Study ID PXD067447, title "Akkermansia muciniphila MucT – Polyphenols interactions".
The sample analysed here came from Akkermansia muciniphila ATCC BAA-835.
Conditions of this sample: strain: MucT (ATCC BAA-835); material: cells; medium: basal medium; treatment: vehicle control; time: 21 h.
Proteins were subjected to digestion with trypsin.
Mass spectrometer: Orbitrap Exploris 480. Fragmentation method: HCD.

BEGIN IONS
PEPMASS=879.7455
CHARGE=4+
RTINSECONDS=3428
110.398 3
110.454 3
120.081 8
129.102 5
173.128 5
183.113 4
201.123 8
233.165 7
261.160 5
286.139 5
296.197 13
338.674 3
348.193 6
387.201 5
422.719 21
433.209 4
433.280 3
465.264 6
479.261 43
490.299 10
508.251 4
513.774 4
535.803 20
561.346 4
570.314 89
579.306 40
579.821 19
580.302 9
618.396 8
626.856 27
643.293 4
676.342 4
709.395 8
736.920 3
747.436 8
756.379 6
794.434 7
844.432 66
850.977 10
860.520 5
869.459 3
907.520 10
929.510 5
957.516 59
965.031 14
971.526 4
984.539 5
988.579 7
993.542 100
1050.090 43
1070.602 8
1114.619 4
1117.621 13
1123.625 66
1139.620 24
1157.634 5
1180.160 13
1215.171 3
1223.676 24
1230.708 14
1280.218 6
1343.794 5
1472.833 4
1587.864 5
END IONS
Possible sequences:
1) LGAHEAPPAIISIFLGDLLDEIIEQIEKGGTKK: 99%
Mods: none
Molecular formula: C160H263N39O49
Error: +6.9 ppm
Explained intensity: 84%
Backbone bonds with an ion: 22 of 32
Protein match: Glutamine synthetase catalytic region (Amuc_1258, B2URJ8)
Protein positions: 393-425
Species: Akkermansia muciniphila
Measured neutral mass: 3514.953 Da
Residues whose order the peaks leave open: L1-E5, A6-P7, G16-D17, L19-D20, G30-K33
Ion assignments: 120.081 immonium F, 129.102 y1-H2O, 173.128 int. IS-CO, 183.113 int. IS-H2O, 201.123 int. IS, 233.165 int. IF-CO, 261.160 int. IF, 286.139 int. LGD, 338.674 b7^2+, 348.193 int. SIF, 387.201 b8^2+, 422.719 b9^2+, 433.209 int. FLGD, 433.280 y4, 479.261 b10^2+, 490.299 y5, 508.251 b5, 535.803 b11^2+, 570.314 b12-H2O^2+, 618.396 y6, 626.856 b13-H2O^2+, 676.342 b7, 709.395 b14^2+, 736.920 y13^2+, 747.436 y7, 844.432 b9, 850.977 y15^2+, 860.520 y8, 907.520 y16^2+, 957.516 b10, 984.539 y18-H2O^2+, 988.579 y9, 993.542 y18^2+, 1050.090 y19^2+, 1070.602 b11, 1114.619 y20-H2O^2+, 1117.621 y10, 1123.625 y20^2+, 1139.620 b12-H2O, 1157.634 b12, 1180.160 y21^2+, 1215.171 y22-NH3^2+, 1223.676 y22^2+, 1230.708 y11, 1280.218 y23^2+, 1343.794 y12, 1472.833 y13